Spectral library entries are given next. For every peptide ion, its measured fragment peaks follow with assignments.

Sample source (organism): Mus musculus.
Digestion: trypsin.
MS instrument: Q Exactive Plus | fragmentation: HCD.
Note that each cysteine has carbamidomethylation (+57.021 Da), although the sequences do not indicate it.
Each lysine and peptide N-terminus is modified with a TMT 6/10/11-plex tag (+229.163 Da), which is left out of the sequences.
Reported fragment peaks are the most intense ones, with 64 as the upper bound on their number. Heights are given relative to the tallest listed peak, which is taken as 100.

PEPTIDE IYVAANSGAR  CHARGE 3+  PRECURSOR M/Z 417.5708
112.087 5 R-NH3 immonium
114.066 2
115.087 11 int(AA-CO)
116.071 9
136.076 19 Y immonium
141.066 3
143.081 4 int(AA)
145.061 5 int(SG)
157.061 2
158.092 21 y1-NH3
169.061 3
171.076 2
173.150 3
174.088 5 int(NS-CO)
175.119 39 y1
175.156 1
186.087 7 int(AN)
186.123 2
188.160 2
202.082 6 int(NS)
216.098 2 int(SGA)
220.598 2
229.129 9 y2-NH3
230.170 58 cleaved tag
242.077 2
245.154 3
246.156 7 y2
259.104 3 int(NSG)
268.140 3
285.119 3
286.151 7 y3-NH3
303.177 18 y3
313.114 6
315.259 35 a1
330.140 2 int(ANSG)
331.217 4
342.270 5
343.254 75 b1
355.173 3
356.157 3
372.199 3 y4-H2O
373.182 5 y4-NH3
390.209 22 y4
462.328 3
475.230 3
478.323 13 a2
486.241 4 y5-H2O
487.226 17 y5-NH3
492.256 4
497.328 3
504.253 25 y5
506.318 100 b2
520.246 4
558.263 10 y6-NH3
575.290 16 y6
577.390 11 a3
605.337 2
605.386 46 b3
629.298 5 y7-NH3
631.341 3
646.327 9 y7
676.423 20 b4
677.374 2
747.457 3 b5
Confidence: near certain, 99%

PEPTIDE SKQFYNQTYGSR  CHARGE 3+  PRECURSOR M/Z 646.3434
107.967 19
109.076 10
110.071 36
112.087 11 R-NH3 immonium
113.071 7
115.087 7
116.070 8
120.081 13 F immonium
136.075 78 Y immonium
158.092 27 y1-NH3
173.149 9
175.118 58 y1
176.159 15
188.159 11
230.169 100 cleaved tag
245.123 10 y2-NH3
246.155 11
248.180 76
262.659 10
276.657 12
289.206 7 a1
302.145 14 y3-NH3
311.167 12
317.201 13 b1
319.172 10 y3
323.735 19
337.732 8 b2++
387.764 25
401.762 29 b3++
415.248 13
461.298 32
465.207 7 y4-NH3
475.295 38 b4++
482.235 11 y4
542.828 21
548.100 10
556.827 22 b5++
560.277 11
583.280 16 y5
613.847 30 b6++
622.361 10
628.356 7
632.004 7
640.340 10 precursor-H2O+++
640.673 26 precursor-NH3+++
641.004 36 precursor-NH3+++ isotope
663.879 11
677.876 21 b7++
706.390 8
711.339 9 y6
719.892 10 b8-NH3++
728.398 12 b8++
810.925 7 y11++
825.384 15 y7
838.443 9 b10++
854.931 13
882.448 13
889.950 17
890.450 47
891.453 61
988.444 14 y8
1135.513 8 y9
1622.753 9
1626.786 8
Confidence: near certain, 99%

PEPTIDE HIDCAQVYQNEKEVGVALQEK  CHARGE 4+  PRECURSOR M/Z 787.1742
101.071 21 Q immonium
110.071 10 H immonium
136.075 38 Y immonium
157.133 9
175.118 9
176.159 8
183.112 9
211.107 8
228.134 10 int(QV)
230.170 96 cleaved tag
242.149 7 int(LQ)
248.180 8
272.171 6
292.129 7 int(YQ)
298.173 12 b3++
308.185 14 y3-H2O++
325.150 29
332.683 18
364.191 16
367.228 25 b1
368.202 27
376.275 100 y1
378.188 35 b4++
396.223 15
413.706 27 b5++
422.220 40
424.217 11
463.739 19
477.736 95 b6++
480.312 13 b2
487.306 14 y2-H2O
505.317 68 y2
513.273 7
527.270 31 b7++
561.307 9
562.353 15
586.848 8
595.338 35 b3
615.366 9 y3-H2O
616.348 27 y3-NH3
633.375 63 y3
636.391 8
666.328 10
730.395 10 int(NEKE)
746.458 25 y4
755.367 14 b4
758.474 28
778.970 7
817.495 21 y5
826.404 31 b5
901.520 8 y12++
954.462 32 b6
973.502 7
973.589 9 y7
1014.637 8
1021.516 8
1037.519 8 b13++
1043.567 7
1047.082 10 y14++
1053.533 19 b7
1115.566 11 b15++
1120.579 7
1165.597 6
1216.596 7 b8
Confidence: near certain, 99%